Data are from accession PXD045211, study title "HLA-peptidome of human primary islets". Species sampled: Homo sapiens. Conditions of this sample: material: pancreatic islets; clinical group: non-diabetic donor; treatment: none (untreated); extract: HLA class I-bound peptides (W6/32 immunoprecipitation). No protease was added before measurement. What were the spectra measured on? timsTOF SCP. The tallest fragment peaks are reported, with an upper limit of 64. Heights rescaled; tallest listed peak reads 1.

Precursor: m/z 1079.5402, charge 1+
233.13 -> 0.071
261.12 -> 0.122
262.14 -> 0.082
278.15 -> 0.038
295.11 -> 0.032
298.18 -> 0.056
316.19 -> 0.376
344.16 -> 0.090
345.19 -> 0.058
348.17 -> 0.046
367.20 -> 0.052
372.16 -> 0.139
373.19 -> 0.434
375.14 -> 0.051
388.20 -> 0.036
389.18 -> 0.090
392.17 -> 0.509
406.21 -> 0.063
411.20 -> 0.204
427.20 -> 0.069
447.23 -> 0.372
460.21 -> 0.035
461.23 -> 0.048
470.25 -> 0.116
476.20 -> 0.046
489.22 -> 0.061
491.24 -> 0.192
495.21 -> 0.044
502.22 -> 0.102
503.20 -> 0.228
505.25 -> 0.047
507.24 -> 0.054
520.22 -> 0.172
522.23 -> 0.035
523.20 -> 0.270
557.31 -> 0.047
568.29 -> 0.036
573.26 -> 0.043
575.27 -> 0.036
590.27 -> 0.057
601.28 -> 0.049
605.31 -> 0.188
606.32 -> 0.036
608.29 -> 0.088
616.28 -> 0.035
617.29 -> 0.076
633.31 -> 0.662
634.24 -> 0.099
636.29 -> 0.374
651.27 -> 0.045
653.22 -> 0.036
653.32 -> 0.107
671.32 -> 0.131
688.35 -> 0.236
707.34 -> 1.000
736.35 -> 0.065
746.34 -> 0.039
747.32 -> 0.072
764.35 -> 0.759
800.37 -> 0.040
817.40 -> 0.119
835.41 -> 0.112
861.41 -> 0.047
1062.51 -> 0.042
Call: MLQPYMPTV, probability 99%
Precursor error: +12.8 ppm; Intensity explained: 62%; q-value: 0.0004; Observed mass: 1078.533 Da; Order taken from the database: M1-L2, T8-V9
Fragment matches: 233.13 = int. PY-CO, 261.12 = int. PY, 295.11 = int. YM, 298.18 = y3-H2O, 316.19 = y3, 373.19 = b3, 389.18 = int. QPY, 392.17 = int. PYM, 447.23 = y4, 470.25 = b4, 489.22 = int. PYMP, 520.22 = int. QPYM, 590.27 = int. PYMPT, 605.31 = a5, 606.32 = a5+i, 616.28 = b5-NH3, 633.31 = b5, 707.34 = y6, 736.35 = a6, 746.34 = b6-H2O, 747.32 = b6-NH3, 764.35 = b6, 817.40 = y7-H2O, 835.41 = y7, 861.41 = b7, 1062.51 = precursor-NH3